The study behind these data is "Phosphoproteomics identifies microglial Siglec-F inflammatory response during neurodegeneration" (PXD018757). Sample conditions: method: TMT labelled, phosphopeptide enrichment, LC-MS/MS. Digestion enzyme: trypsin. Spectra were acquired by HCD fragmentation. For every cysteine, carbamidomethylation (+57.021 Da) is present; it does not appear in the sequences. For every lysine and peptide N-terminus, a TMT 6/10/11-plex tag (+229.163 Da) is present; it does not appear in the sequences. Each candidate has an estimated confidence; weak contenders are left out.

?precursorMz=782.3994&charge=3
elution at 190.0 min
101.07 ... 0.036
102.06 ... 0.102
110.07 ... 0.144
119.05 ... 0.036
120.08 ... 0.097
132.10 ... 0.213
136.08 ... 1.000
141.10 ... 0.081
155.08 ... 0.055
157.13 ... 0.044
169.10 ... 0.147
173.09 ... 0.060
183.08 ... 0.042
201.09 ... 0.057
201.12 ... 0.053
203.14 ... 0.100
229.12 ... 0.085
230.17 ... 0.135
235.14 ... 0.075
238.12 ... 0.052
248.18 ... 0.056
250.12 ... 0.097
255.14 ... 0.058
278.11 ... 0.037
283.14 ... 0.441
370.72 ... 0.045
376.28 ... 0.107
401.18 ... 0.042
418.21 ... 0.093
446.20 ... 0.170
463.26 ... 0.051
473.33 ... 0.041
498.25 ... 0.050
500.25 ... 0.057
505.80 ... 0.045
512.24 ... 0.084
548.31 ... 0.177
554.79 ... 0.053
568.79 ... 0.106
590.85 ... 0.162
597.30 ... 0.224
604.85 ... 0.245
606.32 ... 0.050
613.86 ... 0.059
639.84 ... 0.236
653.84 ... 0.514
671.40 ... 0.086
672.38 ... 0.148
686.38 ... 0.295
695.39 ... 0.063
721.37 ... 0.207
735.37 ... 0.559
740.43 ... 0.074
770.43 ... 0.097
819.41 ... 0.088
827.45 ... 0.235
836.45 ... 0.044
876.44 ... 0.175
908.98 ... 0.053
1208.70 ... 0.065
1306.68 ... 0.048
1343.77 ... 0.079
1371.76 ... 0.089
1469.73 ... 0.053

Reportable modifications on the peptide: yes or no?
Yes, list phosphorylation on S5.

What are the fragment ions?
y1 132.10 | y2 203.14 | b4 671.40 | b7++ 512.24 | b8++ 568.79 | b9++ 597.30 | b10 1306.68 | b10++ 653.84 | b11 1469.73 | b11++ 735.37 | b13++ 819.41 | b5-H3PO4 740.43 | b5-H3PO4++ 370.72 | b7-H3PO4++ 463.26 | b9-H3PO4++ 548.31 | b10-H3PO4 1208.70 | b10-H3PO4++ 604.85 | b11-H3PO4 1371.76 | b11-H3PO4++ 686.38 | b13-H3PO4++ 770.43 | b14-H3PO4++ 827.45 | b15-H3PO4++ 908.98 | int PA-CO 141.10 | int PA 169.10 | int EA-CO 173.09 | int EA-H2O 183.08 | int EA 201.09 | int LD-CO 201.12 | int LD 229.12 | int NY-CO 250.12 | int NY 278.11 | int PAN 283.14 | int YPAN 446.20 | imm Q 101.07 | imm E 102.06 | imm Y 136.08 | tag ion 230.17

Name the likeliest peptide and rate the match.
GRLDS[Phospho]GQLGLYPANYVEAI
Probability correct: 99%
Other possibilities: none

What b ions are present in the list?
b4, b7, b8, b9, b10, b11 and b13.

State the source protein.
Protein kinase C and casein kinase substrate in neurons protein 1 (Pacsin1, Q61644), residues 423 to 441.

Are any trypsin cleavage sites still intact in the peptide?
1, located after R2.

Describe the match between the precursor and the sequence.
Computed m/z 782.3962, giving +4.1 ppm error.